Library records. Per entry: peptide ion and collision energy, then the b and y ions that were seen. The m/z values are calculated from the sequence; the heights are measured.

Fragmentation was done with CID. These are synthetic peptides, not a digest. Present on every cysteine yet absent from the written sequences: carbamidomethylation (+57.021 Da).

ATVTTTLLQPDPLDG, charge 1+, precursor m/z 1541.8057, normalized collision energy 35
516.230		2 "y5"
575.304		2 "b6"
613.283		39 "y6"
688.388		18 "b7"
741.341		65 "y7"
801.472		33 "b8"
854.425		32 "y8"
929.530		100 "b9"
967.509		17 "y9"
1026.583		5 "b10"
1068.557		12 "y10"
1141.610		14 "b11"
1169.605		8 "y11"
1238.663		2 "b12"
1270.652		12 "y12"
1351.747		23 "b13"
1369.721		4 "y13"
1466.774		30 "b14"
1470.769		3 "y14"

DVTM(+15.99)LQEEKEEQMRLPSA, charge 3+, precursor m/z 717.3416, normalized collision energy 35
215.103		1 "b2"
272.166		1 "y5^2"
274.140		9 "y3"
316.150		2 "b3"
387.224		2 "y4"
463.186		1 "b4"
466.237		1 "y8^2"
543.325		7 "y5"
576.270		2 "b5"
594.806		2 "y10^2"
610.279		4 "b10^2"
659.327		16 "y11^2"
674.365		12 "y6"
674.800		4 "b11^2"
704.328		2 "b6"
787.878		4 "y13^2"
802.424		2 "y7"
804.350		6 "b13^2"
833.371		3 "b7"
844.420		4 "y14^2"
882.401		10 "b14^2"
917.937		8 "y15^2"
938.943		100 "b15^2"
962.414		2 "b8"
968.461		28 "y16^2"
987.469		1 "b16^2"
1030.985		3 "b17^2"
1060.509		2 "y9"
1090.509		1 "b9"
1188.604		1 "y10"
1219.551		1 "b10"
1317.647		1 "y11"
1348.594		1 "b11"

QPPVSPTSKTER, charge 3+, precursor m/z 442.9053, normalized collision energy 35
175.119		2 "y1"
203.108		1 "y3^2"
226.119		1 "b2"
267.156		1 "y4^2"
304.162		1 "y2"
310.672		1 "y5^2"
323.171		1 "b3"
361.196		1 "y6^2"
405.209		14 "y3"
409.722		23 "y7^2"
422.240		3 "b4"
453.238		39 "y8^2"
461.753		1 "b9^2"
502.772		7 "y9^2"
509.272		1 "b5"
512.277		1 "b10^2"
533.304		3 "y4"
551.299		100 "y10^2"
599.825		1 "y11^2"
606.325		1 "b6"
620.336		2 "y5"
707.372		1 "b7"
721.384		1 "y6"
794.404		1 "b8"
818.437		1 "y7"
905.469		1 "y8"
1004.537		1 "y9"

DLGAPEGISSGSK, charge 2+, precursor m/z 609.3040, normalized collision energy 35
229.118		9 "b2"
234.145		1 "y2"
286.140		22 "b3"
289.661		1 "y6^2"
291.166		1 "y3"
318.172		1 "y7^2"
357.177		33 "b4"
378.198		1 "y4"
431.219		14 "y9^2"
454.230		1 "b5"
465.230		6 "y5"
466.738		3 "y10^2"
495.249		6 "y11^2"
551.791		2 "y12^2"
578.314		1 "y6"
583.272		2 "b6"
635.336		3 "y7"
640.294		1 "b7"
753.378		4 "b8"
764.378		1 "y8"
840.410		1 "b9"
861.431		100 "y9"
927.442		1 "b10"
932.468		2 "y10"
984.463		1 "b11"
989.490		15 "y11"
1071.495		1 "b12"
1102.574		1 "y12"

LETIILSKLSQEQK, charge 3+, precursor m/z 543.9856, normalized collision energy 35
147.113		1 "y1"
202.611		1 "y3^2"
243.134		10 "b2"
275.171		1 "y2"
310.156		1 "y5^2"
344.182		2 "b3"
366.698		1 "y6^2"
404.214		1 "y3"
430.745		1 "y7^2"
449.784		1 "b8^2"
457.266		7 "b4"
474.261		3 "y8^2"
506.326		1 "b9^2"
530.803		6 "y9^2"
532.273		22 "y4"
549.842		1 "b10^2"
570.350		1 "b5"
587.346		17 "y10^2"
613.871		1 "b11^2"
619.305		3 "y5"
643.888		6 "y11^2"
678.393		1 "b12^2"
683.434		1 "b6"
694.411		100 "y12^2"
732.389		2 "y6"
742.422		1 "b13^2"
758.933		6 "y13^2"
770.466		1 "b7"
860.484		1 "y7"
898.561		1 "b8"
947.516		1 "y8"
1011.645		1 "b9"
1060.600		1 "y9"
1098.677		1 "b10"
1173.684		1 "y10"
1226.735		1 "b11"
1355.778		1 "b12"

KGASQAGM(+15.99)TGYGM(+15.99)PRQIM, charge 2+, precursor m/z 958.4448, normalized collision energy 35
344.193		1 "b4"
391.201		4 "y3"
424.700		1 "b9^2"
453.211		1 "b10^2"
472.251		1 "b5"
543.289		2 "b6"
547.302		1 "y4"
563.253		1 "b12^2"
585.276		1 "y10^2"
600.310		1 "b7"
636.771		1 "b13^2"
644.355		15 "y5"
658.793		1 "y11^2"
685.297		1 "b14^2"
687.304		1 "y12^2"
747.345		2 "b8"
786.852		3 "y14^2"
791.390		3 "y6"
827.377		1 "b16^2"
830.368		5 "y15^2"
848.393		6 "b9"
848.412		6 "y7"
865.887		4 "y16^2"
883.919		14 "b17^2"
894.397		100 "y17^2"
905.415		2 "b10"
1011.475		3 "y8"
1068.478		7 "b11"
1068.496		7 "y9"
1125.499		1 "b12"
1169.544		4 "y10"
1272.535		6 "b13"
1316.580		2 "y11"
1373.601		3 "y12"
1444.638		3 "y13"
1525.689		2 "b15"
1572.697		1 "y14"
1653.747		1 "b16"
1659.729		2 "y15"
1730.766		1 "y16"
1787.787		1 "y17"

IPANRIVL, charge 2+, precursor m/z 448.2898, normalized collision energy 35
132.102		1 "y1"
211.144		3 "b2"
231.170		3 "y2"
250.681		1 "y4^2"
276.666		1 "b5^2"
282.181		1 "b3"
307.703		1 "y5^2"
333.208		4 "b6^2"
343.221		1 "y6^2"
344.254		1 "y3"
382.742		24 "b7^2"
391.748		100 "y7^2"
396.224		1 "b4"
500.355		1 "y4"
552.325		2 "b5"
614.398		2 "y5"
665.409		5 "b6"
685.436		14 "y6"
764.478		4 "b7"
782.488		12 "y7"

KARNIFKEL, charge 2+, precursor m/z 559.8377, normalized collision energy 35
200.139		1 "b2"
261.145		5 "y2"
292.187		1 "b5^2"
356.240		4 "b3"
365.722		2 "b6^2"
389.239		15 "y3"
429.769		77 "b7^2"
460.272		4 "y7^2"
470.283		4 "b4"
494.290		100 "b8^2"
495.790		9 "y8^2"
536.308		6 "y4"
583.367		10 "b5"
730.436		38 "b6"
763.435		2 "y6"
858.531		27 "b7"
987.573		3 "b8"
990.573		2 "y8"

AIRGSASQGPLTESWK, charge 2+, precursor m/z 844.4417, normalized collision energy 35
333.192		24 "y2"
341.230		13 "b3"
386.209		3 "b8^2"
398.251		5 "b4"
420.224		56 "y3"
459.240		7 "y8^2"
463.246		4 "b10^2"
485.283		10 "b5"
523.269		3 "y9^2"
549.267		26 "y4"
556.320		28 "b6"
570.312		9 "b12^2"
602.304		6 "y11^2"
634.833		6 "b13^2"
643.352		27 "b7"
645.820		8 "y12^2"
650.314		59 "y5"
674.331		5 "y13^2"
678.349		13 "b14^2"
752.381		20 "y14^2"
763.398		16 "y6"
771.389		99 "b15^2"
771.411		99 "b8"
808.923		57 "y15^2"
828.432		83 "b9"
860.451		26 "y7"
917.473		55 "y8"
925.485		9 "b10"
1038.569		80 "b11"
1045.531		9 "y9"
1132.563		24 "y10"
1139.617		52 "b12"
1203.600		11 "y11"
1268.659		100 "b13"
1290.632		4 "y12"
1347.654		32 "y13"
1355.691		64 "b14"
1503.755		2 "y14"
1541.771		45 "b15"

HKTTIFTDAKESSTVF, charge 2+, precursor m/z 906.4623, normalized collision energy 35
265.155		1 "y2"
266.161		1 "b2"
366.202		1 "y3"
367.209		1 "b3"
453.234		1 "y4"
468.257		1 "b4"
492.238		1 "y9^2"
508.264		1 "b9^2"
540.266		1 "y5"
572.311		1 "b10^2"
581.341		8 "b5"
616.296		1 "y11^2"
636.833		1 "b11^2"
669.309		1 "y6"
672.838		1 "y12^2"
680.349		2 "b12^2"
723.865		3 "b13^2"
728.409		6 "b6"
773.885		1 "y14^2"
774.389		14 "b14^2"
797.404		6 "y7"
823.923		100 "b15^2"
829.457		4 "b7"
837.933		6 "y15^2"
868.441		9 "y8"
944.484		11 "b8"
983.468		3 "y9"
1015.521		5 "b9"
1084.516		5 "y10"
1143.616		4 "b10"
1231.584		12 "y11"
1272.658		3 "b11"
1344.668		1 "y12"
1359.690		1 "b12"
1445.716		3 "y13"
1446.722		3 "b13"
1546.764		10 "y14"
1547.770		6 "b14"
1646.838		1 "b15"
1674.859		1 "y15"